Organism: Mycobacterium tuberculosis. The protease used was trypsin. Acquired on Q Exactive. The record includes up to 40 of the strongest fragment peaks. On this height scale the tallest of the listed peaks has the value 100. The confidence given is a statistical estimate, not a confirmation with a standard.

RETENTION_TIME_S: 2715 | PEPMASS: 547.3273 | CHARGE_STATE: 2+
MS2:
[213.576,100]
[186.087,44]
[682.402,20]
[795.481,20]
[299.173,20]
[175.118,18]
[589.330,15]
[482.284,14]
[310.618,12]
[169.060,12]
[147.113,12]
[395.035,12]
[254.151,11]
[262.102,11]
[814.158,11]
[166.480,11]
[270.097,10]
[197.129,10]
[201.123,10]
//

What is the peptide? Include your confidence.
GQLLSLHLGR (secure, 99%)

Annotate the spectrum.
y1 +R at 175.118, y4 +HLG at 482.284, y6 +SL at 682.402, y7 +L at 795.481, b2 +GQ at 186.087, b3 +L at 299.173, b2-NH3 at 169.060